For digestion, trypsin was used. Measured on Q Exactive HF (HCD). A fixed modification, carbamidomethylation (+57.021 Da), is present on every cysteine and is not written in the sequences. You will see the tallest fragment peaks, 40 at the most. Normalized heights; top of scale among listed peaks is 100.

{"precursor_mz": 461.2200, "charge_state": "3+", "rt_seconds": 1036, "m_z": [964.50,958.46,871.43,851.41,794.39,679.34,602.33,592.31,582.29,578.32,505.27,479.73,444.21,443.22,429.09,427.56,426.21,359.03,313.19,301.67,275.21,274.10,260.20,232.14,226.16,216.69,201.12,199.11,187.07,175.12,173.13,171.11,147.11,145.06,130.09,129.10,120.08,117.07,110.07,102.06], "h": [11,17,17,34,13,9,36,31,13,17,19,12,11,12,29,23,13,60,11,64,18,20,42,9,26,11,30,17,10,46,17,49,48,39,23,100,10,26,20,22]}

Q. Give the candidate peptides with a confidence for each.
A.
#1 SGSGEIGSETSDKK [99%]

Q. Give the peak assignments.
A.
102.06,imm E
117.07,a2+
129.10,y1-H2O+
130.09,y1-NH3+
145.06,b2+
147.11,y1+
274.10,int. SGE
275.21,y2+
426.21,y8++
578.32,y5+
794.39,y7+
851.41,y8+
964.50,y9+
Probable co-eluting peptide: TPPKSPGDPSKDR/3 at m/z 461.24, with y1+ 175.12, b2+ 199.11, y4+ 505.27, y5+ 602.33, y8+ 871.43, y9+ 958.46